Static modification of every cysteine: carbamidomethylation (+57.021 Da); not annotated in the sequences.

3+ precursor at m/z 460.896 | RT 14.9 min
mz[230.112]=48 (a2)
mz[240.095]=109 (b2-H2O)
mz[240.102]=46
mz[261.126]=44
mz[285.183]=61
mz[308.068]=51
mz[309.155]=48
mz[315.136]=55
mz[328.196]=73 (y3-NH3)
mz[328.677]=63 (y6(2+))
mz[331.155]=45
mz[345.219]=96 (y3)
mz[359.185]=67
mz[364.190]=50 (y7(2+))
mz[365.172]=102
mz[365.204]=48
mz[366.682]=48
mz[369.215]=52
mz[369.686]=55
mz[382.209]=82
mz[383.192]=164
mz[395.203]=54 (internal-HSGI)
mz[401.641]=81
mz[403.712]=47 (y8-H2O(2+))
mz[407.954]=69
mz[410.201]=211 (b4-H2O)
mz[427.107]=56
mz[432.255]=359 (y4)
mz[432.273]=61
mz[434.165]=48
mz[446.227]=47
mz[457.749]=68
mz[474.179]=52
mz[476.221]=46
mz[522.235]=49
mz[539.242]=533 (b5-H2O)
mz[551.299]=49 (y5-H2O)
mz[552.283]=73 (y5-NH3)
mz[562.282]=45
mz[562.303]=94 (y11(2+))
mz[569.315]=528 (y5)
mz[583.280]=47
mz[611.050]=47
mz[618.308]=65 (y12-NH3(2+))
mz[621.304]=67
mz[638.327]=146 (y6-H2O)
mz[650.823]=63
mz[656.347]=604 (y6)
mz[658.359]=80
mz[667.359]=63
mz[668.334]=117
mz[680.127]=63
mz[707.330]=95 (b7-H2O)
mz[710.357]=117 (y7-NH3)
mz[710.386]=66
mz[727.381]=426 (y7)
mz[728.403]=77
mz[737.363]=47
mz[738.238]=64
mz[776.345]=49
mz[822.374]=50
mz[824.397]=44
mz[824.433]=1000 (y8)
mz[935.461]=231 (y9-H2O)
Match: QEGLEPASHSGIR 0.99
Modifications: none
Molecular formula: C57H93N19O21
Theoretical neutral mass: 1379.6793 Da
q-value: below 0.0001
Source protein: Hexosyltransferase (B3GNT3, A4IFK5)
Protein positions: 306-318
Taxon: Bos taurus
Observed mass: 1379.666 Da
Order not shown by the fragments: Q1-E2, G3-E5, G11-R13

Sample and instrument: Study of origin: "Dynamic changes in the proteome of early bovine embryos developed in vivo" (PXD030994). The sample was taken from Bos taurus. Digestion was done with trypsin. Mass spectrometer used: timsTOF Pro.